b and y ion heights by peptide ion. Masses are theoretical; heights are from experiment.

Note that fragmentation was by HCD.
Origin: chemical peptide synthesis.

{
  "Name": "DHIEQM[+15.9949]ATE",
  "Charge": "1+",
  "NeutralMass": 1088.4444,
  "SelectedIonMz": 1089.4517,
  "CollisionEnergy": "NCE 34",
  "peakList": [[249.108, 50, "y2"], [253.093, 999, "b2"], [366.177, 729, "b3"], [495.220, 539, "b4"], [623.278, 470, "b5"], [770.314, 270, "b6"], [837.366, 20, "y7"], [841.351, 180, "b7"], [942.399, 60, "b8"], [974.425, 30, "y8"]]
}

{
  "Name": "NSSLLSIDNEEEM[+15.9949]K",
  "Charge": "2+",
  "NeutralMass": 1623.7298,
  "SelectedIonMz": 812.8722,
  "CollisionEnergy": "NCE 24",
  "peakList": [[147.113, 40, "y1"], [202.082, 340, "b2"], [289.114, 160, "b3"], [294.148, 100, "y2"], [402.198, 360, "b4"], [423.191, 80, "y3"], [515.282, 260, "b5"], [552.233, 90, "y4"], [555.735, 10, "y9++"], [602.314, 90, "b6"], [612.277, 50, "y10++"], [668.819, 30, "y11++"], [681.276, 40, "y5"], [712.335, 50, "y12++"], [715.398, 20, "b7"], [755.851, 20, "y13++"], [795.319, 120, "y6"], [830.425, 20, "b8"], [910.346, 500, "y7"], [1023.430, 300, "y8"], [1073.511, 20, "b10"], [1110.462, 999, "y9"], [1202.554, 10, "b11"], [1223.546, 480, "y10"], [1336.630, 110, "y11"], [1423.662, 60, "y12"]]
}

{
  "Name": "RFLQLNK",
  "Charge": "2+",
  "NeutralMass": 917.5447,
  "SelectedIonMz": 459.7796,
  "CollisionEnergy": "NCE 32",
  "peakList": [[147.113, 340, "y1"], [261.156, 340, "y2"], [273.163, 130, "b4++"], [304.177, 90, "b2"], [374.240, 70, "y3"], [417.261, 360, "b3"], [502.298, 20, "y4"], [545.319, 999, "b4"], [615.382, 20, "y5"], [658.404, 619, "b5"], [762.451, 10, "y6"], [772.446, 490, "b6"]]
}

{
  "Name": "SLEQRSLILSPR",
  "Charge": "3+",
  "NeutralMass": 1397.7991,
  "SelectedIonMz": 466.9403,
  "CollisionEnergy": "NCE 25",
  "peakList": [[175.119, 10, "y1"], [201.123, 120, "b2"], [236.648, 20, "y4++"], [272.172, 30, "y2"], [293.190, 20, "y5++"], [351.182, 20, "b6++"], [359.204, 110, "y3"], [407.725, 20, "b7++"], [471.298, 20, "y8++"], [472.288, 280, "y4"], [535.327, 180, "y9++"], [585.372, 150, "y5"], [599.849, 999, "y10++"], [614.326, 20, "b5"], [656.391, 40, "y11++"], [701.358, 40, "b6"], [814.442, 130, "b7"], [927.526, 50, "b8"]]
}

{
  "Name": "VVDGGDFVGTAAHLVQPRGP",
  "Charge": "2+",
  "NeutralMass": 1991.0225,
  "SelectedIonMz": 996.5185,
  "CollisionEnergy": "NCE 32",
  "peakList": [[199.144, 100, "b2"], [314.171, 50, "b3"], [329.193, 30, "y3"], [371.193, 10, "b4"], [426.246, 649, "y4"], [428.214, 20, "b5"], [523.299, 30, "y10++"], [543.241, 140, "b6"], [554.305, 440, "y5"], [573.823, 30, "y11++"], [602.333, 120, "y12++"], [651.867, 90, "y13++"], [653.373, 310, "y6"], [690.309, 210, "b7"], [725.402, 190, "y14++"], [766.457, 320, "y7"], [782.915, 50, "y15++"], [789.378, 50, "b8"], [811.426, 30, "y16++"], [839.937, 210, "y17++"], [897.450, 160, "y18++"], [903.516, 370, "y8"], [910.476, 10, "b18++"], [938.987, 20, "b19++"], [946.984, 60, "y19++"], [974.553, 320, "y9"], [1018.484, 20, "b11"], [1045.590, 300, "y10"], [1089.521, 20, "b12"], [1146.638, 180, "y11"], [1203.659, 999, "y12"], [1226.580, 100, "b13"], [1302.728, 280, "y13"], [1339.664, 90, "b14"], [1438.733, 90, "b15"], [1449.796, 100, "y14"], [1564.823, 40, "y15"], [1566.791, 70, "b16"], [1621.844, 20, "y16"], [1678.866, 30, "y17"], [1793.893, 40, "y18"]]
}

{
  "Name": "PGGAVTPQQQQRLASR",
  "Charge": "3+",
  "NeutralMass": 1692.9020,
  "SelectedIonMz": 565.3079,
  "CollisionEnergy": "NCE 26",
  "peakList": [[155.081, 110, "b2"], [212.103, 80, "b3"], [283.140, 220, "b4"], [382.208, 150, "b5"], [483.256, 70, "b6"], [557.807, 10, "y9++"], [606.334, 480, "y10++"], [656.858, 589, "y11++"], [706.392, 470, "y12++"], [741.910, 80, "y13++"], [770.421, 490, "y14++"], [798.932, 999, "y15++"]]
}

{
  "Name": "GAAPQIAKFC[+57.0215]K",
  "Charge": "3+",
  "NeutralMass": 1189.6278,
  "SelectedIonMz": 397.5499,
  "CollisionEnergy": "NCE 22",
  "peakList": [[129.066, 210, "b2"], [147.113, 20, "y1"], [200.103, 70, "b3"], [297.156, 10, "b4"], [447.747, 40, "y7++"], [454.212, 20, "y3"], [496.273, 999, "y8++"], [531.792, 759, "y9++"], [567.310, 10, "y10++"], [582.307, 20, "y4"], [653.344, 60, "y5"], [766.428, 70, "y6"], [894.487, 30, "y7"]]
}

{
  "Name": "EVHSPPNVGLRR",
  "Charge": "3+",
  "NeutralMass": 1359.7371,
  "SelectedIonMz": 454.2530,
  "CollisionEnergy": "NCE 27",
  "peakList": [[175.119, 80, "y1"], [229.118, 20, "b2"], [366.177, 120, "b3"], [406.248, 50, "y7++"], [453.209, 40, "b4"], [454.775, 799, "y8++"], [498.291, 999, "y9++"], [501.326, 30, "y4"], [566.820, 340, "y10++"], [761.358, 20, "b7"], [811.490, 20, "y7"], [908.542, 10, "y8"]]
}

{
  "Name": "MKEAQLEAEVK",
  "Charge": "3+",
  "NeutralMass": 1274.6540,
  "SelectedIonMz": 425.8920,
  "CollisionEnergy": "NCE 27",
  "peakList": [[147.113, 250, "y1"], [223.634, 30, "y4++"], [246.181, 559, "y2"], [260.143, 80, "b2"], [294.644, 90, "b5++"], [344.697, 60, "y6++"], [351.186, 30, "b6++"], [375.224, 100, "y3"], [389.185, 90, "b3"], [415.707, 20, "b7++"], [446.261, 889, "y4"], [460.222, 70, "b4"], [572.814, 460, "y10++"], [575.304, 999, "y5"], [588.281, 300, "b5"], [688.388, 470, "y6"], [701.365, 110, "b6"], [830.408, 20, "b7"], [887.483, 40, "y8"], [901.445, 10, "b8"], [1016.526, 30, "y9"]]
}

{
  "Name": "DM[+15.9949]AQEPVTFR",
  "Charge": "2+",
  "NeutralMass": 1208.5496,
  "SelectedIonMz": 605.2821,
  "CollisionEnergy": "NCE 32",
  "peakList": [[175.119, 80, "y1"], [263.070, 529, "b2"], [310.182, 20, "y5++"], [322.187, 60, "y2"], [334.107, 180, "b3"], [423.235, 120, "y3"], [462.165, 60, "b4"], [522.303, 30, "y4"], [591.208, 40, "b5"], [619.356, 999, "y5"], [748.399, 410, "y6"], [876.457, 360, "y7"], [947.495, 669, "y8"]]
}